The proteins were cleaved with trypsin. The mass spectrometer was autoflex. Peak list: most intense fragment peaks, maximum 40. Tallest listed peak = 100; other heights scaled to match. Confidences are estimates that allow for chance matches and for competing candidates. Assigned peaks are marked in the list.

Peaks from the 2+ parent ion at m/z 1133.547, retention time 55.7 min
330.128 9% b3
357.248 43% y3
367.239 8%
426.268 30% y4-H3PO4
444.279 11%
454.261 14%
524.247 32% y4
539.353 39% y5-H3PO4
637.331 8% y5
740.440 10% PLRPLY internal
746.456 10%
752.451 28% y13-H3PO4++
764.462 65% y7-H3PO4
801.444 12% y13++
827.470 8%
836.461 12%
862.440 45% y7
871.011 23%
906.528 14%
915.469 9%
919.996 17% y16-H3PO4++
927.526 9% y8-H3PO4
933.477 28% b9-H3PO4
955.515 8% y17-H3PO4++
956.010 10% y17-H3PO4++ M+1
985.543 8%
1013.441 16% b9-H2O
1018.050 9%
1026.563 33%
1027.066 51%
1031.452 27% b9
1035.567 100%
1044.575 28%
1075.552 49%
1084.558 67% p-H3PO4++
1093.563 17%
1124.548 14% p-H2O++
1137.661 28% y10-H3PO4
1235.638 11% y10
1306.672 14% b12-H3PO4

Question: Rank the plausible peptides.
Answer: EEAPAS[+79.9663]PLRPLYPQIS[+79.9663]PLK [firm]

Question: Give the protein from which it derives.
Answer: Forkhead box protein K1 (FOXK1, P85037), residues 208 to 226.

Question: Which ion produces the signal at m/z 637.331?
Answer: The signal at m/z 637.331 is annotated y5: the last 5 residues (ISPLK), charge 1+.

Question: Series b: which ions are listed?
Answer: b3 and b9.

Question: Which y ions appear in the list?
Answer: y3, y4, y5, y7, y10 and y13.